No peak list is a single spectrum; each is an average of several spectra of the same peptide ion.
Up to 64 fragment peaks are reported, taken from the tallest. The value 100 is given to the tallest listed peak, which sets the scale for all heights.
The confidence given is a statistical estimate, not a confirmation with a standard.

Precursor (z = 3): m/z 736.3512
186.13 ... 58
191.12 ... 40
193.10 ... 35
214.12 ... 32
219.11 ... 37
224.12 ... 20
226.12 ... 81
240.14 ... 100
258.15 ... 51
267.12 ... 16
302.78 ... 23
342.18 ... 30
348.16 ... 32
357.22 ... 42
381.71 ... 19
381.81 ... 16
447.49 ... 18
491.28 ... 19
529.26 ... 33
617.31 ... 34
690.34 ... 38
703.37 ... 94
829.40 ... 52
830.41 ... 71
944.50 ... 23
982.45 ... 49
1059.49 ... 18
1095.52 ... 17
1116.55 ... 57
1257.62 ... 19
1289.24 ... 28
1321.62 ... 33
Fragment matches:
- 830.41: y14++
- 982.45: y8
- 357.22: y3-H2O
- 191.12: a2
- 690.34: y6
- 219.11: b2
- 1321.62: y11
- 348.16: b3
- 1095.52: y9
Ranked matches:
1) AFEAEPQLPEIYEADEEVK (90%)
Elemental formula: C99H147N21O36; Protein match: DNA polymerase III subunit alpha (dnaE, P10443); Protein positions: 474-492; Order not shown by the fragments: A1-F2, A4-E5, P6-L8, P9-E10, Y12-E13, A14-K19

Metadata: Sample organism: Escherichia coli. Fragmentation method: HCD.